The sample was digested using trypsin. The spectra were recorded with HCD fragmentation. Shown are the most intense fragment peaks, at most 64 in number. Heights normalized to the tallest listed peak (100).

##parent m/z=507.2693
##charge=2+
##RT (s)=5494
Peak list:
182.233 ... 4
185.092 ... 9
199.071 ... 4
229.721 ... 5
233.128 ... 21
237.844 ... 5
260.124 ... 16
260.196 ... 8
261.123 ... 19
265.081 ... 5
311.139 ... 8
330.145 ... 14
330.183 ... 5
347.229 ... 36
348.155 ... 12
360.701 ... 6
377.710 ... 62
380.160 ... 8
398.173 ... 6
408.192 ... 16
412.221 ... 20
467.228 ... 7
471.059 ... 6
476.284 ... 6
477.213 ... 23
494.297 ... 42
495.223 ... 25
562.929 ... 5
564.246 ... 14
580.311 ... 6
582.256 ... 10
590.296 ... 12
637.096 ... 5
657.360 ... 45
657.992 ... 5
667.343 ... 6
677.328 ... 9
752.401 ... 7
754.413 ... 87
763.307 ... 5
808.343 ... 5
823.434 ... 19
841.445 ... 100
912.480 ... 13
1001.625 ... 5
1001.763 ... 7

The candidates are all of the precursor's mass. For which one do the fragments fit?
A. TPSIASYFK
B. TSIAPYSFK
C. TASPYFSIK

Which one? C, TASPYFSIK.

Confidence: confident, 99%
Labelled peaks:
mz,ion
185.092,int. SP
233.128,int. PY-CO
260.124,b3
260.196,y2
261.123,int. PY
311.139,int. YF
330.145,int. SPY-H2O
347.229,y3
348.155,int. SPY
377.710,y6++
380.160,int. YFS-H2O
398.173,int. YFS
408.192,int. PYF
412.221,y7-H2O++
476.284,y4-H2O
494.297,y4
495.223,int. SPYF
657.360,y5
754.413,y6
823.434,y7-H2O
841.445,y7
912.480,y8